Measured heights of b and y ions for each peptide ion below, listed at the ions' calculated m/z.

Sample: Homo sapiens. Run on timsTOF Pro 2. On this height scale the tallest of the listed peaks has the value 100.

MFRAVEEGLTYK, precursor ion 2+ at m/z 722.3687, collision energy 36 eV
310.176	100 <y2+>
411.224	71 <y3+>
435.217	61 <b3+>
581.329	54 <y5+>
710.372	88 <y6+>
734.365	29 <b6+>
863.408	67 <b7+>
920.429	34 <b8+>
1009.520	69 <y9+>
1033.514	10 <b9+>
1134.561	10 <b10+>

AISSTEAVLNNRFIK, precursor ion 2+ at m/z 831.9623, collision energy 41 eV
272.160	45 <b3+>
460.240	62 <b5+>
563.366	47 <y4+>
589.283	76 <b6+>
660.320	99 <b7+>
677.409	82 <y5+>
759.388	57 <b8+>
791.452	70 <y6+>
872.472	39 <b9+>
904.536	100 <y7+>
1003.605	37 <y8+>
1074.642	54 <y9+>
1203.684	56 <y10+>
1304.732	69 <y11+>
1478.796	22 <y13+>

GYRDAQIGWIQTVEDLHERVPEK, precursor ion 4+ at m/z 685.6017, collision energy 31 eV
346.162	41 <b6++>
373.208	28 <y3+>
377.193	49 <b3+>
472.277	75 <y4+>
492.220	38 <b4+>
504.285	40 <y8++>
524.254	47 <b9++>
561.799	41 <y9++>
580.796	41 <b10++>
626.320	49 <y10++>
628.378	19 <y5+>
675.854	54 <y11++>
691.316	70 <b6+>
695.349	60 <b12++>
726.378	100 <y12++>
757.420	4 <y6+>
790.407	80 <y13++>
804.400	36 <b7+>
846.949	41 <y14++>
861.421	38 <b8+>
894.479	45 <y7+>
939.989	56 <y15++>
968.500	37 <y16++>
1007.563	33 <y8+>
1025.042	36 <y17++>
1047.501	45 <b9+>
1124.590	22 <y19++>
1160.585	37 <b10+>
1251.633	30 <y10+>

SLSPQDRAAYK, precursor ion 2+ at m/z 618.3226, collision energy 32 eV
288.155	14 <b3+>
452.250	44 <y4+>
608.352	74 <y5+>
628.294	51 <b6+>
723.378	22 <y6+>
855.432	57 <b8+>
926.469	37 <b9+>
948.490	36 <y8+>
1035.522	100 <y9+>
1089.532	53 <b10+>

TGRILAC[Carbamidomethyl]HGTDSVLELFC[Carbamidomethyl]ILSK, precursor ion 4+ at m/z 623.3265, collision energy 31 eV
234.145	27 <y2+>
347.229	14 <y3+>
440.752	5 <y7++>
460.313	37 <y4+>
483.751	40 <b9++>
534.274	31 <b10++>
561.815	35 <y9++>
591.788	61 <b11++>
612.383	42 <b6+>
620.344	43 <y5+>
635.304	49 <b12++>
684.838	87 <b13++>
741.380	34 <b14++>
767.412	67 <y6+>
805.901	100 <b15++>
862.443	30 <b16++>
880.496	31 <y7+>
935.978	3 <b17++>
1009.539	16 <y8+>
1122.623	12 <y9+>
1269.600	15 <b12+>

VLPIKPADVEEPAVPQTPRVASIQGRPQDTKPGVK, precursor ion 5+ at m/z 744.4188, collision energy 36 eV
400.255	66 <y4+>
629.398	76 <y6+>
680.380	100 <b13++>
744.425	71 <y7+>
1130.630	46 <y21++>
1191.662	48 <b11+>

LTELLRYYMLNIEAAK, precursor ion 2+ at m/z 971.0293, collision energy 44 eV
289.187	100 <y3+>
457.266	65 <b4+>
645.357	85 <y6+>
758.441	60 <y7+>
1183.618	67 <b9+>
1215.608	45 <y10+>
1371.709	8 <y11+>
1410.745	59 <b11+>